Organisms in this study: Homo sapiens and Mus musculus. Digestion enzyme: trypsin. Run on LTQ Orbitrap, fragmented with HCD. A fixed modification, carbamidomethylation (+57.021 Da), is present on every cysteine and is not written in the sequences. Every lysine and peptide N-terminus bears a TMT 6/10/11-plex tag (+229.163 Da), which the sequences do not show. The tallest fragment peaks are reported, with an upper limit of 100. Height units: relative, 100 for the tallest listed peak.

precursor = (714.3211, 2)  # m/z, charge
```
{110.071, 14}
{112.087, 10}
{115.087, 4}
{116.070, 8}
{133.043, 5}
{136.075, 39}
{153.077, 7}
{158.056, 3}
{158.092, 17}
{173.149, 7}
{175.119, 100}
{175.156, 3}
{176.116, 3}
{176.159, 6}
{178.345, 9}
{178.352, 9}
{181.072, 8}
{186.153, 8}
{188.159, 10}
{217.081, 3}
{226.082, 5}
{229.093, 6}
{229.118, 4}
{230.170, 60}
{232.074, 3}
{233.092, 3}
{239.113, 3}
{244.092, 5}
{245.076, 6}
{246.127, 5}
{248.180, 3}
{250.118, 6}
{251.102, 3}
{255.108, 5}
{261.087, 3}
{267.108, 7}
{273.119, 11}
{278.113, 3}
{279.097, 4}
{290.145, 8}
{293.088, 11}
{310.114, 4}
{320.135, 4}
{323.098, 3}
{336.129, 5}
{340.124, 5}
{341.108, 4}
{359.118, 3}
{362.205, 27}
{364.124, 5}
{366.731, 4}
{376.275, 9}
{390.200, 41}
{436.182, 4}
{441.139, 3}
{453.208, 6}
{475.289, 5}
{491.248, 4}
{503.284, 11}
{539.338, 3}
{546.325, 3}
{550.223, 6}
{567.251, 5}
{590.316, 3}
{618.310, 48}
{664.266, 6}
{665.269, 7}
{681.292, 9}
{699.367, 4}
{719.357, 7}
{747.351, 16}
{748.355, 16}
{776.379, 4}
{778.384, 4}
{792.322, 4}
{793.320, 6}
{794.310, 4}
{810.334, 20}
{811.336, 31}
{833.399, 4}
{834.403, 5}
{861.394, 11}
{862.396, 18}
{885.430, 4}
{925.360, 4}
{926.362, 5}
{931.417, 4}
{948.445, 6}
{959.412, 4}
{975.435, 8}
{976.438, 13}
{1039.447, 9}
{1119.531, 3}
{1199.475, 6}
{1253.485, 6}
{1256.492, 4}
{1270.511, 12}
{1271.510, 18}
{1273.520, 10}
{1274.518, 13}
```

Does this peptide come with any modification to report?
None to report.

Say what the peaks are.
y1 175.119, y2 290.145, y3 453.208, y4 567.251, y5 681.292, y6 810.334, y7 925.360, b1 390.200, b2 503.284, b3 618.310, b4 747.351, b5 861.394, b6 975.435, y1-NH3 158.092, y2-NH3 273.119, y3-NH3 436.182, y4-NH3 550.223, y5-NH3 664.266, y6-H2O 792.322, a1 362.205, a2 475.289, a3 590.316, a4 719.357, a5 833.399, internal DE-CO 217.081, internal EN-H2O 226.082, internal NN 229.093, internal LD 229.118, internal EN 244.092, internal DE 245.076, internal NY-CO 250.118, internal YD-CO 251.102, internal NY 278.113, internal YD 279.097, internal DEN-H2O 341.108, internal DEN 359.118, imm R-NH3 112.087, imm C(cam) 133.043, imm Y 136.075, whole tag 230.170

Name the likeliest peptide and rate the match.
  CLDENNYDR | almost certain, 99%